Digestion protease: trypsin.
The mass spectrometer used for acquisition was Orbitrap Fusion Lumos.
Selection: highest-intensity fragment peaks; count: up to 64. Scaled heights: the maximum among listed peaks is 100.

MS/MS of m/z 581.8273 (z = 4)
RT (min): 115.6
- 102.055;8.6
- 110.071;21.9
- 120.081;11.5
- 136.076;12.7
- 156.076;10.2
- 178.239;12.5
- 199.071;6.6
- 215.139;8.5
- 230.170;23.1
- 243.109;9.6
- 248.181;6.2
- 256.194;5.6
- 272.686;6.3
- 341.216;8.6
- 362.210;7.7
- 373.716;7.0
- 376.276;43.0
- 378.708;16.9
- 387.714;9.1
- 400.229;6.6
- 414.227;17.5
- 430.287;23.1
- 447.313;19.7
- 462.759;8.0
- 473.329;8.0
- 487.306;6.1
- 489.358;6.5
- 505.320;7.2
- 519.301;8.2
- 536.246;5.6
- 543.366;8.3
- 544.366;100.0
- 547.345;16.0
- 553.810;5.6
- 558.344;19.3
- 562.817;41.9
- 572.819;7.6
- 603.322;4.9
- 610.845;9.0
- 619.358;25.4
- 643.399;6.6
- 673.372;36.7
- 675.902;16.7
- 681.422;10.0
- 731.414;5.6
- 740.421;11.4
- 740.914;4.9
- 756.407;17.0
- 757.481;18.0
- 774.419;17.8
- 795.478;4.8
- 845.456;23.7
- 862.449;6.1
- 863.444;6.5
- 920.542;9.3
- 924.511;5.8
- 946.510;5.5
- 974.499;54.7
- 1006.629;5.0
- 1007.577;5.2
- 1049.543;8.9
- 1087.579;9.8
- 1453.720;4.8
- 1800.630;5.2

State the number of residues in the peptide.
Peptide length = 17 residues.

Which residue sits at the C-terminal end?
Lysine [K].

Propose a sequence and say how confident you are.
(tmt)-SLQDTAELLSLENHPAK(tmt) (near certain, 99%)

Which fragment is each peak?
| m/z | ion |
|---|---|
| 102.055 | imm. E |
| 110.071 | imm. H |
| 230.170 | intact tag |
| 272.686 | y3²⁺ |
| 341.216 | y4²⁺ |
| 376.276 | y1 |
| 430.287 | b2 |
| 447.313 | y2 |
| 462.759 | y6²⁺ |
| 519.301 | y7²⁺ |
| 544.366 | y3 |
| 553.810 | y8-H2O²⁺ |
| 558.344 | b3 |
| 562.817 | y8²⁺ |
| 610.845 | y9-NH3²⁺ |
| 619.358 | y9²⁺ |
| 673.372 | b4 |
| 675.902 | y10²⁺ |
| 681.422 | y4 |
| 731.414 | y11-H2O²⁺ |
| 740.421 | y11²⁺ |
| 756.407 | b5-H2O |
| 774.419 | b5 |
| 845.456 | b6 |
| 924.511 | y6 |
| 946.510 | a7 |
| 974.499 | b7 |
| 1087.579 | b8 |

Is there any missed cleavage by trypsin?
The peptide contains none.

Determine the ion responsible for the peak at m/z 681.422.
m/z 681.422 = y4; the last 4 residues (HPAK), charge 1+.

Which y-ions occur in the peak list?
y1, y2, y3, y4, y6, y7, y8, y9, y10 and y11.